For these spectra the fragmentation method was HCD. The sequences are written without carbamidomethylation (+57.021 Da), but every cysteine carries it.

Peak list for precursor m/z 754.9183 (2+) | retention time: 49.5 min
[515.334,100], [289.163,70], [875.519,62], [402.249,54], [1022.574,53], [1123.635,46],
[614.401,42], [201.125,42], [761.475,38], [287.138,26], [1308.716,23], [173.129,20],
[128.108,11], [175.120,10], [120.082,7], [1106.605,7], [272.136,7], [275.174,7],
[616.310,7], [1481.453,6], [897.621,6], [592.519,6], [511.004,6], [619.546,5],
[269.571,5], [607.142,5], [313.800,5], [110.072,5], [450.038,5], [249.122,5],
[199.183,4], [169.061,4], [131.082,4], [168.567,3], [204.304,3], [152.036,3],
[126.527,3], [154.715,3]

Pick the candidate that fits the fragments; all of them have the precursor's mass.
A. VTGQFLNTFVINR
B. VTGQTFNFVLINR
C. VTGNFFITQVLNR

Choose B, VTGQTFNFVLINR.

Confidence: confident
Annotated peaks: 175.120: y1, 289.163: y2, 402.249: y3, 515.334: y4, 614.401: y5, 761.475: y6, 875.519: y7, 1022.574: y8, 1123.635: y9, 1308.716: y11, 201.125: b2, 272.136: y2-NH3, 1106.605: y9-NH3, 616.310: b6-H2O, 173.129: a2, 287.138: int TGQ, 120.082: immonium F